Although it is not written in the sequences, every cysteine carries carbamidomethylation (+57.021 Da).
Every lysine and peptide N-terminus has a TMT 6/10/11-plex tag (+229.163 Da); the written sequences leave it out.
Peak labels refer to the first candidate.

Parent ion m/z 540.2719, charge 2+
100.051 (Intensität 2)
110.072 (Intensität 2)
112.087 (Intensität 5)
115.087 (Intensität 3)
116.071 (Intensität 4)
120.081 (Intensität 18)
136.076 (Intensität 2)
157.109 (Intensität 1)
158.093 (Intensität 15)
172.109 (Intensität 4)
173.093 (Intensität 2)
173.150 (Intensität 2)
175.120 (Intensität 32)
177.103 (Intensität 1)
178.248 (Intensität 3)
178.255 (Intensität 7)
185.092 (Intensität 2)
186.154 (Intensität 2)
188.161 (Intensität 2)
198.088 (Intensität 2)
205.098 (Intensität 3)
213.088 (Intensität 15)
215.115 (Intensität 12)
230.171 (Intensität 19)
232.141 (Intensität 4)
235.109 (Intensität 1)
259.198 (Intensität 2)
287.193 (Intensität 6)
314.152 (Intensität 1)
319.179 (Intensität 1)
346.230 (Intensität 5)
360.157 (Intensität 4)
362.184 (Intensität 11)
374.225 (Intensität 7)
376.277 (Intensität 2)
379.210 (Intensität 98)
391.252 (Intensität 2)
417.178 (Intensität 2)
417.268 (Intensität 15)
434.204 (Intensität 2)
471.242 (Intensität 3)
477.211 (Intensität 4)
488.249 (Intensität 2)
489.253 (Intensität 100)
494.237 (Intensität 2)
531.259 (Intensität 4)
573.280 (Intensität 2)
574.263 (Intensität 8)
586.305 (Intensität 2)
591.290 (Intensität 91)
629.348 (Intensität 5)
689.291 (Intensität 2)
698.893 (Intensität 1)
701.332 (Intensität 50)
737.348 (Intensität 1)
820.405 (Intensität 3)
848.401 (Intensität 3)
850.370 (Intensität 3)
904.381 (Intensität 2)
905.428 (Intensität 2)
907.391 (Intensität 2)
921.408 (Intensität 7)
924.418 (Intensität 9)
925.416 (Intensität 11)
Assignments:
175.12,y1 +R
232.14,y2 +G
379.21,y3 +F
494.24,y4 +D
591.29,y5 +P
287.19,b1 +G
374.23,b2 +S
489.25,b3 +D
586.31,b4 +P
701.33,b5 +D
848.40,b6 +F
905.43,b7 +G
157.11,y1-18
158.09,y1-17
215.12,y2-17
362.18,y3-17
477.21,y4-17
573.28,y5-18
574.26,y5-17
689.29,y6-17
471.24,b3-18
259.20,a1
346.23,a2
820.41,a6
177.10,FG-28 internal
185.09,DP-28 internal
205.10,FG internal
213.09,DP internal
360.16,PDF internal
417.18,PDFG internal
112.09,Imm-R-17
120.08,Imm-F
230.17,whole tag
Match: GSDPDFGR - very strong
Elemental formula: C43[13C]4H71N12[15N]O16 | Calculated mass: 1078.5246 Da | Mass error: +4.3 ppm | Matched intensity: 83% | Species: Desulfitobacterium hafniense | Measured neutral mass: 1078.529 Da | Cleavage: one end was not made by the enzyme | Stretches of unproven order: none

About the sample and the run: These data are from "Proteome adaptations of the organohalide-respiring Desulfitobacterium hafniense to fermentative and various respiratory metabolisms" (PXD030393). Sampled organism(s): Desulfitobacterium hafniense DCB-2. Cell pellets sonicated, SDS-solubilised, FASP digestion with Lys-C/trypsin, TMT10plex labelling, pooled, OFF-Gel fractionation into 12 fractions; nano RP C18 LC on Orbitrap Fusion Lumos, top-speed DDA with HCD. Peptides were generated by digestion with trypsin. Precursors were fragmented using HCD; instrument: Orbitrap Fusion Lumos.